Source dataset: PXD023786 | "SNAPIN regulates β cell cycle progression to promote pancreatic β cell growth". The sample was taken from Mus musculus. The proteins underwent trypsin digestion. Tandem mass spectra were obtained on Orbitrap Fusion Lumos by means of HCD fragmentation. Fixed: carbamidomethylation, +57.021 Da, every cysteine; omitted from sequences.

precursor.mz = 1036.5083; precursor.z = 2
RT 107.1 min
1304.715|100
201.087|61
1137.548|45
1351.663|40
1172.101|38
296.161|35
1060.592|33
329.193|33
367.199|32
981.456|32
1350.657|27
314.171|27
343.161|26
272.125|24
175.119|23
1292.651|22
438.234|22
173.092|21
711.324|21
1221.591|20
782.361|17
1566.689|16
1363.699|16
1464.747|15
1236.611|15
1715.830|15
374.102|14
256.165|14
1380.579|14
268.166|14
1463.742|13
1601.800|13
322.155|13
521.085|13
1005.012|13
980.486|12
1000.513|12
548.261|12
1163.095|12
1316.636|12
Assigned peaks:
y1: 175.119
y3: 329.193
y9: 1060.592
y11: 1304.715
a2: 322.155
internal LPG: 268.166
internal AEA: 272.125
Peptide call: WYAEAM[Oxidation]PFPLNFFLPGR [highly likely]
Molecular formula: C102H138N22O23S
Calculated mass: 2071.0026 Da
Matched intensity: 25%
Backbone bonds with an ion: 4 of 16
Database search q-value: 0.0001
Observed mass: 2071.002 Da
Residues the ladder does not order: W1-M6, P7-F8, P9-L14, P15-G16